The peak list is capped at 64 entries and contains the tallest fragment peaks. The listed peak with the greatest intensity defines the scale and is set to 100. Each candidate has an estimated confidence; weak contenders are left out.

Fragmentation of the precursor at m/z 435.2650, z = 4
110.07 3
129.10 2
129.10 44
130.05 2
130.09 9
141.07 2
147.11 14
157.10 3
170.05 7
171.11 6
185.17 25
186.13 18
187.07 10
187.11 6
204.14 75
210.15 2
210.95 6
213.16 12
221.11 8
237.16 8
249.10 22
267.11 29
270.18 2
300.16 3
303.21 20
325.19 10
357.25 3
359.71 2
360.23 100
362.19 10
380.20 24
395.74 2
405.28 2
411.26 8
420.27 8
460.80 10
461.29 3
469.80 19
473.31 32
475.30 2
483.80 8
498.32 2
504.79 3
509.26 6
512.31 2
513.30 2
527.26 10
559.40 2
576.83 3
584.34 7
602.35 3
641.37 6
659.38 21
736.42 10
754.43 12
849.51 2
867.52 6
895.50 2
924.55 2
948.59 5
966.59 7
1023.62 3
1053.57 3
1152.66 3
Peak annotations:
  147.11 y1+ +K
  204.14 y2+ +G
  303.21 y3+ +V
  360.23 y4+ +G
  473.31 y5+ +L
  237.16 y5++
  602.35 y6+ +E
  659.38 y7+ +G
  267.11 b2+ +EH
  380.20 b3+ +L
  527.26 b4+ +F
  754.43 b6+ +KV
  867.52 b7+ +L
  966.59 b8+ +V
  483.80 b8++
  512.31 b14+++
  129.10 y1-H2O+
  130.09 y1-NH3+
  186.13 y2-H2O+
  187.11 y2-NH3+
  584.34 y6-H2O+
  641.37 y7-H2O+
  249.10 b2-H2O+
  362.19 b3-H2O+
  509.26 b4-H2O+
  736.42 b6-H2O+
  849.51 b7-H2O+
  948.59 b8-H2O+
  157.10 internal-GV
  171.11 internal-IG
  185.17 internal-VL-CO
  187.07 internal-GE
  213.16 internal-VL
  270.18 internal-VIG
  300.16 internal-IGE
  110.07 H immonium
Peptide matches:
#1 EHLFKVLVIGELGVGK (confidence 0.99)
Modified residues: none | Molecular formula: C82H136N20O21 | Cleavages seen: 13 of 15 | Protein match: Ras-related protein Rab-32 (RAB32, Q13637) | Location: 23-38 | Protein's organism: Homo sapiens | Measured neutral mass: 1737.031 Da | Order taken from the database: E1-H2, K5-V6

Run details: Taxonomy: Homo sapiens. Cleavage enzyme: trypsin. Fragmentation was done with HCD.